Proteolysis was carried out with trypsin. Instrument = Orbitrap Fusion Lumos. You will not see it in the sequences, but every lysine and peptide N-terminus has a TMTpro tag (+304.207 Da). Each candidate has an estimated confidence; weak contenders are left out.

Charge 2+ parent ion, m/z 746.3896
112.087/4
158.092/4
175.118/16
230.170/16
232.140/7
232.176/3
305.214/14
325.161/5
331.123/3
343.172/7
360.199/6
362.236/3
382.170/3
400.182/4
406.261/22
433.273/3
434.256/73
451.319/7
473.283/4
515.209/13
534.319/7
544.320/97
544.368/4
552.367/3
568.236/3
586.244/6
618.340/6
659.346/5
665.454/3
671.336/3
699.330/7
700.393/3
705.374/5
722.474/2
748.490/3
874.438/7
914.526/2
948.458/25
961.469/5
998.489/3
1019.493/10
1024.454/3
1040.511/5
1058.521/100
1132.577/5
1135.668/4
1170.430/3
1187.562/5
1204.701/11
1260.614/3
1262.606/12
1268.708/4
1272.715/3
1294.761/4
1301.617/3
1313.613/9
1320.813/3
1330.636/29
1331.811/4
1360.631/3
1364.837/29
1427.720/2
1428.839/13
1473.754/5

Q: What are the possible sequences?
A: EPSSQDALQGR
Estimated confidence: secure

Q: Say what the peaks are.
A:
mz,ion
112.087,immonium R-NH3
158.092,y1-NH3
175.118,y1
232.140,y2
305.214,whole tag
331.123,int(SQD)
343.172,y3-NH3
360.199,y3
400.182,int(PSSQ)
406.261,a1
434.256,b1
473.283,y4
515.209,int(PSSQD)
544.320,y5
586.244,int(PSSQDA)
618.340,b3
659.346,y6
705.374,b4
874.438,y8
948.458,b6
961.469,y9
1019.493,b7
1040.511,y10-H2O
1058.521,y10
1132.577,b8

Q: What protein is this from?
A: Inactive tyrosine-protein kinase 7 (Ptk7, Q8BKG3), residues 29 to 39.

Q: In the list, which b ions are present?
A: b1, b3, b4, b6, b7 and b8.

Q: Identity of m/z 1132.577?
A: The ion b8 gives the peak at m/z 1132.577; it corresponds to the first 8 residues (EPSSQDAL), charge 1+.